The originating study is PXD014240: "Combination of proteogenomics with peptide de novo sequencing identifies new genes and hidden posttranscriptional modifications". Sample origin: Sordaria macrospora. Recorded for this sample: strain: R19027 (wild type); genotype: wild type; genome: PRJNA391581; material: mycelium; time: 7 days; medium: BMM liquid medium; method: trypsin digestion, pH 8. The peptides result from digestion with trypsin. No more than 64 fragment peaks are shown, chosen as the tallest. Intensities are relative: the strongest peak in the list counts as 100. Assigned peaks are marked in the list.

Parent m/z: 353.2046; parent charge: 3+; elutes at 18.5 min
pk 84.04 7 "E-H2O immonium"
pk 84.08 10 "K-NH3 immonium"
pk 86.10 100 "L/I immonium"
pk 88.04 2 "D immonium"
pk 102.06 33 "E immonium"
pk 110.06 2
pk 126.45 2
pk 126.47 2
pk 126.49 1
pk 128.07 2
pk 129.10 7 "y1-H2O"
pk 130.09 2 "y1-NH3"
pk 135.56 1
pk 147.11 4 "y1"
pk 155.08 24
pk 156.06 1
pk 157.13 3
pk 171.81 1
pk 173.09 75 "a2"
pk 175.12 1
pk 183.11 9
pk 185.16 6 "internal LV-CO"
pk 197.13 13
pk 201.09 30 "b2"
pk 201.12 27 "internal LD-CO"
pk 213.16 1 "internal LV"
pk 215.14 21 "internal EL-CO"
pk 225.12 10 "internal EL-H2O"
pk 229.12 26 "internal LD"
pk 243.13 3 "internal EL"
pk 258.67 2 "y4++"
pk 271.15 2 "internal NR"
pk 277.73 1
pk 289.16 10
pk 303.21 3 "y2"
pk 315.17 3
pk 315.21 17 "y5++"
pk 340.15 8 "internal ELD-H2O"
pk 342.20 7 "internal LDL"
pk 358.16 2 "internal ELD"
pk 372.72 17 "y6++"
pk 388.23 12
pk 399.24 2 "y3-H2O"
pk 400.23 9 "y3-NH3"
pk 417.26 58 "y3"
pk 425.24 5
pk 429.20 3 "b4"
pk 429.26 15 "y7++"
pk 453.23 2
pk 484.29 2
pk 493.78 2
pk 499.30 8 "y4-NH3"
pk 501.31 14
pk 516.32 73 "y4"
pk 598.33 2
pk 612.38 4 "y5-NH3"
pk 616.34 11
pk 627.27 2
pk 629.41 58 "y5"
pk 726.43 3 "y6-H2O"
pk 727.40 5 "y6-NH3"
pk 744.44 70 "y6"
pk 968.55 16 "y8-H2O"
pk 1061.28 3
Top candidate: AELDLVNRK
Confidence in the match: 99%
Molecular formula: C45H80N14O15
Calculated monoisotopic mass: 1056.5928 Da
Precursor error: -0.7 ppm
Explained intensity: 85%
Backbone bonds with an ion: 7 of 8
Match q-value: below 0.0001
Protein's organism: Sordaria macrospora
Observed mass: 1056.592 Da